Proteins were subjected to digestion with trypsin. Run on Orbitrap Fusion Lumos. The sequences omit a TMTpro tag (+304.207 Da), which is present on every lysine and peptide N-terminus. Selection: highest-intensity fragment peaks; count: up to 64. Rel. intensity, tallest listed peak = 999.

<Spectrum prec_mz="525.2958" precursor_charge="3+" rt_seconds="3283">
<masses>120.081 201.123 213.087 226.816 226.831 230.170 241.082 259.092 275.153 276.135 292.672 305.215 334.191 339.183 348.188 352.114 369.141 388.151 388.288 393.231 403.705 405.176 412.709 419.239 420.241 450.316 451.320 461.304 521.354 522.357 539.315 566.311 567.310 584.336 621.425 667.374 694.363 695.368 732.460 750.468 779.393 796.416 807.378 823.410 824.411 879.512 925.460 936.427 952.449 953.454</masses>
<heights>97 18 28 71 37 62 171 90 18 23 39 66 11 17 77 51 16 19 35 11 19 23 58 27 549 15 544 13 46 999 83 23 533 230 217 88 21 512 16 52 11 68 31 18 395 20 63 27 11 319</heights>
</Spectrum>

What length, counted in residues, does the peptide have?
8 residues in total.

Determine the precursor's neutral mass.
Evaluating 3 × (m/z − 1.00728) gives 1572.866 Da.

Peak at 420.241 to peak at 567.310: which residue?
For a gap of 147.069, the match is phenylalanine (F), with residue mass 147.068.

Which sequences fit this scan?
{"DFQEEVAK": "confident, 99%"}

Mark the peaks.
[(120.081, "imm(F)"), (241.082, "internal EE-H2O"), (259.092, "internal EE"), (276.135, "internal FQ"), (305.215, "intact tag"), (405.176, "internal FQE"), (420.241, "b1+"), (451.320, "y1+"), (522.357, "y2+"), (539.315, "a2+"), (567.310, "b2+"), (621.425, "y3+"), (667.374, "a3+"), (695.368, "b3+"), (732.460, "y4-H2O+"), (750.468, "y4+"), (796.416, "a4+"), (807.378, "b4-NH3+"), (824.411, "b4+"), (879.512, "y5+"), (925.460, "a5+"), (936.427, "b5-NH3+"), (953.454, "b5+")]